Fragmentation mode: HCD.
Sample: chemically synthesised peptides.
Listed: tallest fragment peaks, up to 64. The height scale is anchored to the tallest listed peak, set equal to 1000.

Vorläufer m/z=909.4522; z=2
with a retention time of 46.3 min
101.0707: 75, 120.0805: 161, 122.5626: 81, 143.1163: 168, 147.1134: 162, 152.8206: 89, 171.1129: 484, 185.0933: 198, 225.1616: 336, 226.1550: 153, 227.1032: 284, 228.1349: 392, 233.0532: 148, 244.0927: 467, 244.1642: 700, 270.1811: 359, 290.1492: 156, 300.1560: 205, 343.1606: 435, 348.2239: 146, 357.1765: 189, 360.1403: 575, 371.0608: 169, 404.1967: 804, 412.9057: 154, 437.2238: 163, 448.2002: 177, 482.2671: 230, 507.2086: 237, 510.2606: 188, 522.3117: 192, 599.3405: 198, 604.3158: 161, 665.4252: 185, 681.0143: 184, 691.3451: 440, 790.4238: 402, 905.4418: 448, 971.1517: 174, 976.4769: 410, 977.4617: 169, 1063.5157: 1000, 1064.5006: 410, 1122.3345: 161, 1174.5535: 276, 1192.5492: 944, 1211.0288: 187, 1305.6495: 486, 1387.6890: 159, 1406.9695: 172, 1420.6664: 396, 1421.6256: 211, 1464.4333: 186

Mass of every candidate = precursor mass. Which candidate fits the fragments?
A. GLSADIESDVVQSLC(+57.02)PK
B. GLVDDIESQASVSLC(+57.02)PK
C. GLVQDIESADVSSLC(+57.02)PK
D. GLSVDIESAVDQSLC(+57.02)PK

GLVQDIESADVSSLC(+57.02)PK, labeled C. Count the b and y ions that match: 5 for A, 7 for B, 14 for C and 5 for D.

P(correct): 99%
Identified fragments:
1063.5157	y10+
1192.5492	y11+
404.1967	y3+
244.1642	y2+
1305.6495	y12+
171.1129	b2+
244.0927	int QD
905.4418	y8+
691.3451	y6+
343.1606	int VQD
976.4769	y9+
790.4238	y7+
1420.6664	y13+
228.1349	int VQ
270.1811	b3+
1174.5535	y11-H2O+
357.1765	int QDI
143.1163	a2+
147.1134	y1+
604.3158	y5+
226.1550	y2-H2O+
101.0707	Q immonium